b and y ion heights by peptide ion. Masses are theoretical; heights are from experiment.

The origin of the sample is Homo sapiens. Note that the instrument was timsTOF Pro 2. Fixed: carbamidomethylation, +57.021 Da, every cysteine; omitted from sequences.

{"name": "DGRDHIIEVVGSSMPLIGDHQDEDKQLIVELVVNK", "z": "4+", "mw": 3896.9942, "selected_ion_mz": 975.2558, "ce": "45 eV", "mzs": [347.667, 444.184, 468.730, 518.265, 567.799, 596.309, 683.341, 694.327, 807.411, 1035.522, 1201.650, 1382.713], "intensities": [94, 50, 88, 62, 62, 80, 59, 41, 47, 44, 100, 54], "label": ["b6(2+)", "b4", "b8(2+)", "b9(2+)", "b10(2+)", "b11(2+)", "b13(2+)", "b6", "b7", "b9", "y21(2+)", "y25(2+)"]}

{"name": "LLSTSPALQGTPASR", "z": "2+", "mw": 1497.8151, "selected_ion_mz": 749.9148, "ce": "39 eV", "mzs": [227.175, 314.207, 415.255, 430.241, 502.287, 531.289, 588.310, 670.377, 716.369, 783.461, 829.453, 900.490, 911.520, 968.541, 997.543, 1069.589, 1084.575, 1185.622, 1272.654], "intensities": [56, 79, 31, 86, 52, 27, 100, 60, 90, 22, 52, 34, 37, 37, 64, 35, 36, 34, 34], "label": ["b2", "b3", "b4", "y4", "b5", "y5", "y6", "b7", "y7", "b8", "y8", "y9", "b9", "b10", "y10", "b11", "y11", "y12", "y13"]}

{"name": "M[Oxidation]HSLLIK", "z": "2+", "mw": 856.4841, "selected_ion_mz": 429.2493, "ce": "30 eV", "mzs": [260.197, 372.134, 485.218, 486.365, 573.397, 598.302, 710.456], "intensities": [36, 33, 100, 43, 50, 37, 62], "label": ["y2", "b3", "b4", "y4", "y5", "b5", "y6"]}

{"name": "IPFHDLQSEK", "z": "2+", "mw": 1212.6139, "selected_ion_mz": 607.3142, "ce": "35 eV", "mzs": [211.144, 363.187, 491.246, 604.330, 610.298, 719.357, 856.416, 938.473, 1003.484, 1067.516, 1100.537], "intensities": [45, 69, 41, 100, 41, 78, 52, 83, 66, 47, 61], "label": ["b2", "y3", "y4", "y5", "b5", "y6", "y7", "b8", "y8", "b9", "y9"]}

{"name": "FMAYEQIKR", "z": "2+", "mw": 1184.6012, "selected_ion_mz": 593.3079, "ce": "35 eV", "mzs": [279.116, 350.153, 416.298, 513.217, 544.357, 673.399, 836.462, 907.500, 1038.540], "intensities": [72, 65, 59, 45, 42, 100, 49, 96, 25], "label": ["b2", "b3", "y3", "b4", "y4", "y5", "y6", "y7", "y8"]}

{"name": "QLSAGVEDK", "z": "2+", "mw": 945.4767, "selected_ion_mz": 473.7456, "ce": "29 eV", "mzs": [329.182, 391.182, 457.241, 490.251, 618.309, 705.341, 800.378, 818.425], "intensities": [74, 46, 50, 43, 61, 100, 18, 26], "label": ["b3", "y3", "b5", "y4", "y6", "y7", "b8", "y8"]}

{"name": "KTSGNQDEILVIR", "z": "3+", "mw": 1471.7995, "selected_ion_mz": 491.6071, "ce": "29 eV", "mzs": [230.150, 288.203, 317.182, 374.203, 387.271, 430.691, 487.233, 488.246, 500.355, 613.440, 616.305, 731.332, 742.482, 857.509, 860.374, 973.458, 1086.543], "intensities": [28, 69, 57, 60, 100, 53, 7, 57, 93, 69, 79, 39, 85, 46, 99, 93, 50], "label": ["b2", "y2", "b3", "b4", "y3", "b8(2+)", "b9(2+)", "b5", "y4", "y5", "b6", "b7", "y6", "y7", "b8", "b9", "b10"]}

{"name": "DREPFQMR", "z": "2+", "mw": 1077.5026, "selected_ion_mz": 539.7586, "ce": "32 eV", "mzs": [272.135, 401.178, 434.218, 581.286, 645.299, 678.339, 773.358, 807.382, 963.483], "intensities": [67, 68, 75, 100, 65, 31, 69, 31, 96], "label": ["b2", "b3", "y3", "y4", "b5", "y5", "b6", "y6", "y7"]}

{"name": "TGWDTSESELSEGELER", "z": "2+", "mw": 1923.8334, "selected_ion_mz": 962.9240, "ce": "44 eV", "mzs": [345.156, 546.288, 648.262, 732.352, 777.305, 819.384, 932.468, 993.380, 1106.464, 1277.586, 1322.538, 1364.618], "intensities": [94, 79, 79, 44, 14, 61, 67, 30, 100, 84, 81, 73], "label": ["b3", "y4", "b6", "y6", "b7", "y7", "y8", "b9", "b10", "y11", "b12", "y12"]}

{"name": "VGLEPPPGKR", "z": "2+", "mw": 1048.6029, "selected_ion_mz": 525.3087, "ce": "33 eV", "mzs": [457.288, 496.277, 554.341, 651.394, 780.436, 950.542], "intensities": [43, 100, 35, 45, 41, 36], "label": ["y4", "b5", "y5", "y6", "y7", "y9"]}

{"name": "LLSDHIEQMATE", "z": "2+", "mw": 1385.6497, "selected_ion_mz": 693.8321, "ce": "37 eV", "mzs": [249.108, 451.186, 566.293, 579.244, 679.377, 808.420, 936.479, 1067.519, 1138.556, 1160.489, 1239.604], "intensities": [36, 11, 49, 43, 68, 32, 100, 22, 33, 34, 21], "label": ["y2", "y4", "b5", "y5", "b6", "b7", "b8", "b9", "b10", "y10", "b11"]}

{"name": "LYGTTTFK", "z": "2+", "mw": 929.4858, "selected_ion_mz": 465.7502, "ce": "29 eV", "mzs": [294.181, 395.229, 435.224, 496.277, 597.324, 654.346, 784.388, 817.409], "intensities": [35, 20, 17, 40, 42, 100, 16, 50], "label": ["y2", "y3", "b4", "y4", "y5", "y6", "b7", "y7"]}